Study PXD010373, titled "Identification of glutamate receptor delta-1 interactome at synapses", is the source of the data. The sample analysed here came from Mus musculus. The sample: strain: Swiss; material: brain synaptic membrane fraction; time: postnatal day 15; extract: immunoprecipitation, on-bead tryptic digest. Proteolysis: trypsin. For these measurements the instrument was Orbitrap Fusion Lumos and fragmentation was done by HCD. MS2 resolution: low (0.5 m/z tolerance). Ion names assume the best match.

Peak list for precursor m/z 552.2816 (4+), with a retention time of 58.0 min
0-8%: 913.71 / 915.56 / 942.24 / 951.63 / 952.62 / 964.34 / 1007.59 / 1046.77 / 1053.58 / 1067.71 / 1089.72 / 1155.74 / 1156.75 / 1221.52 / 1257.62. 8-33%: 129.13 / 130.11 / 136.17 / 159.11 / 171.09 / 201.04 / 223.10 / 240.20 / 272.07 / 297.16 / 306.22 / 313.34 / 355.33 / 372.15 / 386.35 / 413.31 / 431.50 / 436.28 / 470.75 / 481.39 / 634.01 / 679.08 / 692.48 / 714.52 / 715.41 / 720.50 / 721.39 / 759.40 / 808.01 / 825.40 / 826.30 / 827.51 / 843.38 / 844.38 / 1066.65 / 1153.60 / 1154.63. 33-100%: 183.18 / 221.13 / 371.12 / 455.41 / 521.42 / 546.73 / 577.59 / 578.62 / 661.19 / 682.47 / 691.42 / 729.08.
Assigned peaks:
- y1-H2O, 129.13
- b4^2+, 272.07
- y3-H2O, 386.35
- b3, 413.31
- y12^3+, 455.41
- b8^2+, 470.75
- y10^2+, 577.59
- y11^2+, 634.01
- y12^2+, 682.47
- y6, 691.42
- b6, 714.52
- b7-H2O, 825.40
- b7-NH3, 826.30
- b7, 843.38
- y8, 951.63
- y8 isotope, 952.62
- b9, 1053.58
- y9, 1066.65
- y10, 1153.60
- y10 isotope, 1154.63
ID: QFHETAEPISDFLSVTEKK - very strong, 99%
Modifications: none; Molecular formula: C99H152N24O33; Theoretical neutral mass: 2205.0954 Da; Backbone bonds with an ion: 9 of 18; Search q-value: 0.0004; Protein: Microtubule-actin cross-linking factor 1, isoforms 6/7 (Macf1, Q69ZZ9); Position in protein: 1270-1288; Taxon: Mus musculus